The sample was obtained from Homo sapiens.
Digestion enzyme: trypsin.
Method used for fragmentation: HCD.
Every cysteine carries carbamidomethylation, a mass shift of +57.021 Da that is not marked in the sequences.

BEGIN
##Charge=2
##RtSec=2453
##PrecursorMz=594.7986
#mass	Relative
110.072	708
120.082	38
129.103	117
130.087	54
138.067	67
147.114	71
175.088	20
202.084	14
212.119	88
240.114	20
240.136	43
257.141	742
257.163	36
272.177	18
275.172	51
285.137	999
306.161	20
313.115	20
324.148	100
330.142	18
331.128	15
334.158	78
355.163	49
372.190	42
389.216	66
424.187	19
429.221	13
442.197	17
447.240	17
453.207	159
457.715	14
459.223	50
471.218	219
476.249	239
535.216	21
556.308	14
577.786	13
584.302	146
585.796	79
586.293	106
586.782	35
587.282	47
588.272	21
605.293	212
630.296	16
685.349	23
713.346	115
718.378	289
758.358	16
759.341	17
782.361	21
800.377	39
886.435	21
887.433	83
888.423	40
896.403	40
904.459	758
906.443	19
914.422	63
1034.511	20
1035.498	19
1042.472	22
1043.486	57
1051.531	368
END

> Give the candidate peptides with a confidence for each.
HFWIESNQK (very strong)

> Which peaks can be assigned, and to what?
110.07 = immonium H, 120.08 = immonium F, 129.10 = y1-18, 130.09 = y1-17, 147.11 = y1, 202.08 = internal-SN, 257.14 = a2, 257.16 = y2-18, 275.17 = y2, 285.14 = b2, 306.16 = internal-FW-28, 313.12 = internal-ESN-18, 330.14 = internal-SNQ, 331.13 = internal-ESN, 334.16 = internal-FW, 372.19 = y3-17, 389.22 = y3, 447.24 = internal-FWI, 453.21 = b3-18, 457.72 = b7(2+), 459.22 = y4-17, 471.22 = b3, 476.25 = y4, 556.31 = a4, 584.30 = b4, 585.80 = precursor-18(2+), 586.29 = precursor-18(2+) M+1, 587.28 = y5-18, 588.27 = y5-17, 605.29 = y5, 685.35 = a5, 713.35 = b5, 718.38 = y6, 782.36 = b6-18, 800.38 = b6, 887.43 = y7-17, 896.40 = b7-18, 904.46 = y7, 914.42 = b7, 1034.51 = y8-17, 1042.47 = b8, 1051.53 = y8

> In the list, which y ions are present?
y1, y2, y3, y4, y5, y6, y7 and y8.

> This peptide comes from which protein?
Cytochrome P450 4V2 (CYP4V2, Q6ZWL3), residues 487 to 495.

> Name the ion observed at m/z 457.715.
m/z 457.715 is labelled b7(2+), which refers to the first 7 residues (HFWIESN), charge 2+.